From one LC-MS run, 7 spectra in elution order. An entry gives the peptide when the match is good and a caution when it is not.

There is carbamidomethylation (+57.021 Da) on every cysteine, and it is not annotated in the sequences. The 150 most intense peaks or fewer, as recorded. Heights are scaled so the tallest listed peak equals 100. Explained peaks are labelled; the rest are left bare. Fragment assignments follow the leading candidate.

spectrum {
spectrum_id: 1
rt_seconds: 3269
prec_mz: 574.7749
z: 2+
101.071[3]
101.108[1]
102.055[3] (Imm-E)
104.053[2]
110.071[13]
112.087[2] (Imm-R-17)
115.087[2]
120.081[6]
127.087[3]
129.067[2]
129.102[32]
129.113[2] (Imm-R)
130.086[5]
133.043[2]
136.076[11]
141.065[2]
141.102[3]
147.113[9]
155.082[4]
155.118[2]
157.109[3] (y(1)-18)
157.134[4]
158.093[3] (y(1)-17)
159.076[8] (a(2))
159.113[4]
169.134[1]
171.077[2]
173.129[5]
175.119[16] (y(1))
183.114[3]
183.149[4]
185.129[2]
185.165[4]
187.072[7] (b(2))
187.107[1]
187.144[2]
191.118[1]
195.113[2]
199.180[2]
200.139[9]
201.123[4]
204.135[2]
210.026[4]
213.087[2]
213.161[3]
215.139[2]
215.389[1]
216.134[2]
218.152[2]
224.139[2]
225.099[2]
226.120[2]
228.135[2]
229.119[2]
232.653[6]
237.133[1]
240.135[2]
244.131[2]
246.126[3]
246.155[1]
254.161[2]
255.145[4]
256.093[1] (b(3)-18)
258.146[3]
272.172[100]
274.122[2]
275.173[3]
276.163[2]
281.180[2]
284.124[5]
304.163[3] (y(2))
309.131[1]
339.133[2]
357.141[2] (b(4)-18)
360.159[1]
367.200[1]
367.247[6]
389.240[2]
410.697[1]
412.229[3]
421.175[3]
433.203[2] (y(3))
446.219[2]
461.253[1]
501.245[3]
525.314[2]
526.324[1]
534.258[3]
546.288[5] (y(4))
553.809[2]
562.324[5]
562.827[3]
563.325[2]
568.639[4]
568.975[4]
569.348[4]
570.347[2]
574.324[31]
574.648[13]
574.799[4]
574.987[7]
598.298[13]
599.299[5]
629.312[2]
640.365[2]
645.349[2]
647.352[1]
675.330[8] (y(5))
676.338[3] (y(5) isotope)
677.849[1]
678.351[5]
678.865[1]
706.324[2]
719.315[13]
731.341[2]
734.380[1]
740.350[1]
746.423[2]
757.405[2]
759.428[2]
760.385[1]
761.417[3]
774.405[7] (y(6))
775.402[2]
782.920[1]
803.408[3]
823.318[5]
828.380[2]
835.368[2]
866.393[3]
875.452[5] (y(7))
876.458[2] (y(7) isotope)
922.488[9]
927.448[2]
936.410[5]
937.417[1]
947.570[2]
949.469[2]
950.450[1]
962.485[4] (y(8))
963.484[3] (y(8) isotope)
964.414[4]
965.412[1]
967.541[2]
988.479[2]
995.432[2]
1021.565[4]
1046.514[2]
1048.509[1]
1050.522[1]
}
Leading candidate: DASTVEIEER
Estimated probability: 90%
Runners-up: none in contention
Monoisotopic mass: 1147.5357 Da
Bonds covered: 8 of 9
Protein match: Septin (DPMN_013762, A0A9D4N610)
Measured neutral mass: 1147.535 Da
Cleavage: one end was not made by the enzyme

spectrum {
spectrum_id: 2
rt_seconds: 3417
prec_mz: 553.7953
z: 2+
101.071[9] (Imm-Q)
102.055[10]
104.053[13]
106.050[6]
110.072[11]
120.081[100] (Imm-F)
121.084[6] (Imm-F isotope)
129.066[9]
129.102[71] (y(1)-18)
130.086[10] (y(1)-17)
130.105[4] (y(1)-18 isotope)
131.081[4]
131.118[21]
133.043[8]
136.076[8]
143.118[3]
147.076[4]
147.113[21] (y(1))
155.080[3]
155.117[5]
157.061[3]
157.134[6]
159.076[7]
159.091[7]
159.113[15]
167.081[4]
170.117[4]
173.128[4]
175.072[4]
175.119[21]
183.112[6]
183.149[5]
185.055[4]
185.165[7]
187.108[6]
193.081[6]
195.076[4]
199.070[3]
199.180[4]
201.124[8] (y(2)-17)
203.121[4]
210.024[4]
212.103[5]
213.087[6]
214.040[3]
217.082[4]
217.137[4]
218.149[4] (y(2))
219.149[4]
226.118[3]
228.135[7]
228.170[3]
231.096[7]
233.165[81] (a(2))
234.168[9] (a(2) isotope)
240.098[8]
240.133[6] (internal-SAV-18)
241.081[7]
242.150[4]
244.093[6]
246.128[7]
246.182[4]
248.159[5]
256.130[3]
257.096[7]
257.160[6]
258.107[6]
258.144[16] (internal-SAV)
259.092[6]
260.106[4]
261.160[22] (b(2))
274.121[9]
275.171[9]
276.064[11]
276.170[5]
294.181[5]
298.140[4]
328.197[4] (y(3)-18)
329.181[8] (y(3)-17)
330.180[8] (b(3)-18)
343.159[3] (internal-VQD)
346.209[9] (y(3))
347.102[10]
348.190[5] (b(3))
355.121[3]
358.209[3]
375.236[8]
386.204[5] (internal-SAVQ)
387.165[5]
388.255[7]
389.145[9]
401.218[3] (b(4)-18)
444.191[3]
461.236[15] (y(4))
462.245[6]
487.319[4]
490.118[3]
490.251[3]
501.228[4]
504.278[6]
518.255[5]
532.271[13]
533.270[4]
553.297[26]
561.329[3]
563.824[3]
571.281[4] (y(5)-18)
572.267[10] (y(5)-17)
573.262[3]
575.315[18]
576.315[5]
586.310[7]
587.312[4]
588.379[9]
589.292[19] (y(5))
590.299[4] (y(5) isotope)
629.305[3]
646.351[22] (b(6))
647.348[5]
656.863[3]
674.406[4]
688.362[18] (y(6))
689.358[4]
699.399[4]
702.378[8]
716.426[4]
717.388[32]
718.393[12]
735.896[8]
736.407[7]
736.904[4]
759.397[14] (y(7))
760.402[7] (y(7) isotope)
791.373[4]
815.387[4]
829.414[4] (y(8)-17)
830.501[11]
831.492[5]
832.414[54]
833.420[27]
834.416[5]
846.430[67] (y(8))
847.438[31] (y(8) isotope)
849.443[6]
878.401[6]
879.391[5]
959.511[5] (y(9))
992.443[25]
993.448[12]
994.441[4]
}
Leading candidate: FLSAVQDQAK
Estimated probability: 95%
Runners-up: none in contention
Monoisotopic mass: 1105.5768 Da
Bonds covered: 9 of 9
Protein match: alpha-mannosidase (DPMN_035724, A0A9D4M9P2)
Measured neutral mass: 1105.576 Da
Cleavage: one end was not made by the enzyme

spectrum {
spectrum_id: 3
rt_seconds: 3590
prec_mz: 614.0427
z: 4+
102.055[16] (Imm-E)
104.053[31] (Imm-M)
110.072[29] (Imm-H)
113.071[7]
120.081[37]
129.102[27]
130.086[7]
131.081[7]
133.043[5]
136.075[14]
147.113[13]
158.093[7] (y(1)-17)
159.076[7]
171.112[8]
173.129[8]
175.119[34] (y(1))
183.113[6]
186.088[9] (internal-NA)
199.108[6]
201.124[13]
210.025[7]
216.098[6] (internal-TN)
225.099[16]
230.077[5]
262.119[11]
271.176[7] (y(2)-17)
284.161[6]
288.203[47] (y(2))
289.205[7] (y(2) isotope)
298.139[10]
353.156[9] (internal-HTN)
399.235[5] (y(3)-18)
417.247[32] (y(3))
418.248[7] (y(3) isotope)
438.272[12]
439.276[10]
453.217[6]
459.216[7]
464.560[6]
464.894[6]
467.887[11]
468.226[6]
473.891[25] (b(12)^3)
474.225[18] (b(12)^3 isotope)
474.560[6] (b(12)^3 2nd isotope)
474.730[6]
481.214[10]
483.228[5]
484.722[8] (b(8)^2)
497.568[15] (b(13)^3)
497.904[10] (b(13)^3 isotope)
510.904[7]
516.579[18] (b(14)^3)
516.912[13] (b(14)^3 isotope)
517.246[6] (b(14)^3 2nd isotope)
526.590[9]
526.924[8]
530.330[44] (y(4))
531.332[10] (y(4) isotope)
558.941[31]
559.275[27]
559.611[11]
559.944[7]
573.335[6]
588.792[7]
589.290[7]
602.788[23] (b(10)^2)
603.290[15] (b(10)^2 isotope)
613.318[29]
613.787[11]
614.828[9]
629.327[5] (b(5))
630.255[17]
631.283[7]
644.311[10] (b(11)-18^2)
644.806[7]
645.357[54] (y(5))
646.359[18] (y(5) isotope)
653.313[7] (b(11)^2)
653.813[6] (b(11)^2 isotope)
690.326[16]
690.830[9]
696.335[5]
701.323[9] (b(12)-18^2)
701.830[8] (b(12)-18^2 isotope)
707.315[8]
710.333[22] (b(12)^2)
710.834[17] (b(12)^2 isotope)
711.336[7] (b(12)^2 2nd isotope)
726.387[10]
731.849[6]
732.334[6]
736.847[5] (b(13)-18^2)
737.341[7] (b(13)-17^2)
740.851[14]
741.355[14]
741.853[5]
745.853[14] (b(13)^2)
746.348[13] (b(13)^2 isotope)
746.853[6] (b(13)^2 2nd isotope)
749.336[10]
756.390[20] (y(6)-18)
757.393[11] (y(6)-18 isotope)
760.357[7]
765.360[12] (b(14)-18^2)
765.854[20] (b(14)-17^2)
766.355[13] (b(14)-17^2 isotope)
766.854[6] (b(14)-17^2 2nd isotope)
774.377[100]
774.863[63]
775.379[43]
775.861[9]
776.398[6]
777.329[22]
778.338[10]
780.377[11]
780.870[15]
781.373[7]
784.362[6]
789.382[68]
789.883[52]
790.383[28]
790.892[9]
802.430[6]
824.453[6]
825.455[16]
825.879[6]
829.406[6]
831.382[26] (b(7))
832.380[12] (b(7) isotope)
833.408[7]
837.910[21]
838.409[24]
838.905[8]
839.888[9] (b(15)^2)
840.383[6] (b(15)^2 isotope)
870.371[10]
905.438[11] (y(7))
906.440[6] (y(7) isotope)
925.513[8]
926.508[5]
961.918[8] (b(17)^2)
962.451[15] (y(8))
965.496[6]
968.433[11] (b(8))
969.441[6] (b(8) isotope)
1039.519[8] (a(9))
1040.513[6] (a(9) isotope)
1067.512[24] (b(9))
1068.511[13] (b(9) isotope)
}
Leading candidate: LTREESDHVHTNAGMEDLELR isolated at M+1
Estimated probability: 99%
Runners-up: none in contention
Monoisotopic mass: 2451.1448 Da
Bonds covered: 15 of 20
Protein match: Uncharacterized protein (DPMN_058190, A0A9D4C1J6)
Measured neutral mass: 2452.142 Da (M+1 peak)

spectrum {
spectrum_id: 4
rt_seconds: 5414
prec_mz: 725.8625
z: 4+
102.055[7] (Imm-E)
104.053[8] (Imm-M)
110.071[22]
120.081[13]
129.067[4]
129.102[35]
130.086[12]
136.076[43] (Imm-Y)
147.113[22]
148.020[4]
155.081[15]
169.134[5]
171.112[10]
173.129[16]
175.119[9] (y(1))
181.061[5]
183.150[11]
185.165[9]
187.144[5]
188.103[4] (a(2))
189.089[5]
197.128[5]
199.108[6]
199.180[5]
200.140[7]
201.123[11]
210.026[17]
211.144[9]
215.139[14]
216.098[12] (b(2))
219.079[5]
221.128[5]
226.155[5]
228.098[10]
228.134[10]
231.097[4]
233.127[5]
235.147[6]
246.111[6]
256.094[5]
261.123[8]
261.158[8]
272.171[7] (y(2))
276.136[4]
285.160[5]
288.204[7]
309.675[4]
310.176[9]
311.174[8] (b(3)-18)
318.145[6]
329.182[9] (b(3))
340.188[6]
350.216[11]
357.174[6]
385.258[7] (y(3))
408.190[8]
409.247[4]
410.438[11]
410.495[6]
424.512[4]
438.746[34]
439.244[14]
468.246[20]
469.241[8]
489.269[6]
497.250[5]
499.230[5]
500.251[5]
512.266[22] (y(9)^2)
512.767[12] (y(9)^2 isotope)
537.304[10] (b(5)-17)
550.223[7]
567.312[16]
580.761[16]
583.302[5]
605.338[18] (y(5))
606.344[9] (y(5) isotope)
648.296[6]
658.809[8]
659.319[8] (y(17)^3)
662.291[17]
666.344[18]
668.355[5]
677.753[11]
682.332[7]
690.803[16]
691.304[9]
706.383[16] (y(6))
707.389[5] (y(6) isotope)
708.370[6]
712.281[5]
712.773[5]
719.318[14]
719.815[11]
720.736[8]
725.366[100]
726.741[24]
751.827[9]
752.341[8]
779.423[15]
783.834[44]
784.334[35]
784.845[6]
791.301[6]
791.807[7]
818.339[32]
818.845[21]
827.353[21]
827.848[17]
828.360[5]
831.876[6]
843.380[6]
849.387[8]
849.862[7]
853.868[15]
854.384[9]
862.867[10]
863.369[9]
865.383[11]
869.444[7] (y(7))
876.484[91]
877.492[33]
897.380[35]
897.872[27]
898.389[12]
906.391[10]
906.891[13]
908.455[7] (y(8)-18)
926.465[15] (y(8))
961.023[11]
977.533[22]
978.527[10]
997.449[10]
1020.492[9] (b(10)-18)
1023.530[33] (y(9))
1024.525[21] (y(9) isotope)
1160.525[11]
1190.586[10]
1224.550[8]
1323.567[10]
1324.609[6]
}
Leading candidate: NTLPKPTGDNKYTESMVPGYTGYIPR isolated at M+1
Estimated probability: 85%
Runners-up: none of these (15%)
Monoisotopic mass: 2898.4222 Da
Bonds covered: 11 of 25
Protein match: Protein FAM166B (DPMN_068201, A0A9D3YYR2)
Measured neutral mass: 2899.421 Da (M+1 peak)

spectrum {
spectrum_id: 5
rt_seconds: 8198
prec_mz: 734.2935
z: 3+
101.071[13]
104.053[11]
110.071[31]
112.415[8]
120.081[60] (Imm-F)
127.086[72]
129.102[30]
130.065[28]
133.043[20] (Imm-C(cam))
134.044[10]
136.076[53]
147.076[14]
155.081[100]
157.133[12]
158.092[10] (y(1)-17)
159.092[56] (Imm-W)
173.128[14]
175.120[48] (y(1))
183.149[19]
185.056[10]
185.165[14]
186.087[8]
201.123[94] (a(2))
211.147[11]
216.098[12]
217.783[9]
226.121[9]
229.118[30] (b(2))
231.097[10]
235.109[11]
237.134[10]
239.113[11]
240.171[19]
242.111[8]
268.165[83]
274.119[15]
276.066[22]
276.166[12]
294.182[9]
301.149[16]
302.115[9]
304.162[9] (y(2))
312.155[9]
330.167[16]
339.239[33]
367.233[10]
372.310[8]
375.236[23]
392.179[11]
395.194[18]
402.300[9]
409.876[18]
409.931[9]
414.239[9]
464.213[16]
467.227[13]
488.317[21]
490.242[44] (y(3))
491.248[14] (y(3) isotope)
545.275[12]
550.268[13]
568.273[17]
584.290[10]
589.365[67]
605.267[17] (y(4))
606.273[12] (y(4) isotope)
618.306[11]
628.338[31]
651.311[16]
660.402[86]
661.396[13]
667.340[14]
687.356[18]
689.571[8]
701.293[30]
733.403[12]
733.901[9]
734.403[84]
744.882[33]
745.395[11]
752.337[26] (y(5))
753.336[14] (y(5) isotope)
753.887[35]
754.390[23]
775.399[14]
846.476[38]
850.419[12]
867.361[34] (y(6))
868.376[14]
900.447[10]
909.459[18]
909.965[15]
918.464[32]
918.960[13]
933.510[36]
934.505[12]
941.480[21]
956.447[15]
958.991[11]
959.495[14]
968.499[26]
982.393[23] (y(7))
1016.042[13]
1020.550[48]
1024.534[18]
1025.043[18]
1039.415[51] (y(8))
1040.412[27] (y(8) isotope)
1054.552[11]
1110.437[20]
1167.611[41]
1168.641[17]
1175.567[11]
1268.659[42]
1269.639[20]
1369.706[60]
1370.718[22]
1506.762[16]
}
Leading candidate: DLCDWTNANAGDDFDWER isolated at M+1
Estimated probability: 95%
Runners-up: none in contention
Monoisotopic mass: 2198.8600 Da
Bonds covered: 9 of 17
Protein match: MAM domain-containing protein (DPMN_011739, A0A9D4N275)
Measured neutral mass: 2199.859 Da (M+1 peak)

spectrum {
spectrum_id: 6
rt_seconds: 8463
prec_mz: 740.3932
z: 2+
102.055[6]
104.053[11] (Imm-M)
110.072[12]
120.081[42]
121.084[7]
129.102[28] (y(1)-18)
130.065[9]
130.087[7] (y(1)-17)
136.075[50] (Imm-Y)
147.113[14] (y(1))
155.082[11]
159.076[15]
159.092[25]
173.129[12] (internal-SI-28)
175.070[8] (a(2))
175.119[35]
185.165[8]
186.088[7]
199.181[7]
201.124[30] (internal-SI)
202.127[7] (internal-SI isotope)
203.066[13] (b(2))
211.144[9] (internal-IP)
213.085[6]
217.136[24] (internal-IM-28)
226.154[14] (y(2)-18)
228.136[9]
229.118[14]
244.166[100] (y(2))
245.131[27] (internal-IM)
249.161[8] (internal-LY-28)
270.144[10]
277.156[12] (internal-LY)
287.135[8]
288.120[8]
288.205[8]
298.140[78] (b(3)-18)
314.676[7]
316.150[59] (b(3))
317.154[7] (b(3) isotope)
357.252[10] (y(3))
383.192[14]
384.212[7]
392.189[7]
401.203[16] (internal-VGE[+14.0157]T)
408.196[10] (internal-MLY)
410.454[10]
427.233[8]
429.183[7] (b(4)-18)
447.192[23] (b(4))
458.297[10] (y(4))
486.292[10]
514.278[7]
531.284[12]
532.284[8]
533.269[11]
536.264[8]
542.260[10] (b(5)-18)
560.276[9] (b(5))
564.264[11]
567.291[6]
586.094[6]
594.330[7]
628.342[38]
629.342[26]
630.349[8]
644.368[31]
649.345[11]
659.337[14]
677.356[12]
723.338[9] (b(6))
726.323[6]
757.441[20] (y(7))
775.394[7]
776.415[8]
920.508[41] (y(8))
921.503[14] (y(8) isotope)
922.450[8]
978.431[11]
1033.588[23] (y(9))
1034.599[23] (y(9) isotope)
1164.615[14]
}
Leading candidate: DSIMLYVGE[+14.0157]TIPK
Estimated probability: 50%
Runners-up: none of these (50%)
Measured neutral mass: 1478.772 Da

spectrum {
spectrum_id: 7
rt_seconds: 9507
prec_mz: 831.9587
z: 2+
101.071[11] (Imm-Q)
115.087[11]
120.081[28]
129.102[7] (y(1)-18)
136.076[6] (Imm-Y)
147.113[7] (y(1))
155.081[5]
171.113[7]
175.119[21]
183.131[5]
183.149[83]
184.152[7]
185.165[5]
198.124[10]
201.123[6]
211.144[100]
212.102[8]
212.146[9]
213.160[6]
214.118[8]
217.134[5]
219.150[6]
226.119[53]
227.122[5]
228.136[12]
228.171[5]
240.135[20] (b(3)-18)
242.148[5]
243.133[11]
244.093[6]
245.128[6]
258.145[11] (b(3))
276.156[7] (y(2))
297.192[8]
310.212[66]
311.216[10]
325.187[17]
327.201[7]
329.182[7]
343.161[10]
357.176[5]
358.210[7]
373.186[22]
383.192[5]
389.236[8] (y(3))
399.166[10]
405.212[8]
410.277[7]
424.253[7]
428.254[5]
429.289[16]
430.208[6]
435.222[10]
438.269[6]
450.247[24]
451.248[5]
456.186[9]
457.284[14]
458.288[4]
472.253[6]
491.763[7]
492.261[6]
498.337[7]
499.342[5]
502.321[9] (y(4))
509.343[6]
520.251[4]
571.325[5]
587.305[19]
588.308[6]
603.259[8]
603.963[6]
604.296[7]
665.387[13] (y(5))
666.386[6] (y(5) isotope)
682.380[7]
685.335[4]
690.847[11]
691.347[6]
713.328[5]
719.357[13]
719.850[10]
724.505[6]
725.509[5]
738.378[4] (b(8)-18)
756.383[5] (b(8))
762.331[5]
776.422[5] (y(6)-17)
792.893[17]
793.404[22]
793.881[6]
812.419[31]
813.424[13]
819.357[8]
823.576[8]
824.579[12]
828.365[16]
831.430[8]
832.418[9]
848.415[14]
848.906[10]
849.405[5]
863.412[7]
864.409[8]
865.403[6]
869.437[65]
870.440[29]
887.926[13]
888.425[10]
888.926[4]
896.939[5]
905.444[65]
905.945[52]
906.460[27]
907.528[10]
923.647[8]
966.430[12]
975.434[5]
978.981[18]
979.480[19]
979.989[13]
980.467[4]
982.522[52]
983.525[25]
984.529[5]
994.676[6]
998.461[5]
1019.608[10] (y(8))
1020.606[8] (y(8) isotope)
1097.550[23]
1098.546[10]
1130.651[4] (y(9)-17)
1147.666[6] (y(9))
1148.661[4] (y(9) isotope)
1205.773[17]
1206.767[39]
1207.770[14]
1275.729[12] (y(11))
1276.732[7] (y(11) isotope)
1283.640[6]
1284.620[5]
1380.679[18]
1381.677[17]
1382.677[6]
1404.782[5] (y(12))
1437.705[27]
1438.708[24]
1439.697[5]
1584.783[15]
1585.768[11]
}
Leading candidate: GSIEGAQILQYLLEK isolated at M+1
Estimated probability: 90%
Runners-up: none in contention
Monoisotopic mass: 1660.9036 Da
Bonds covered: 10 of 14
Measured neutral mass: 1661.903 Da (M+1 peak)

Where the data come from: The sample is from Dreissena rostriformis bugensis. The sample: material: digestive gland. Protein digestion was performed with trypsin. The instrument was Q Exactive HF-X.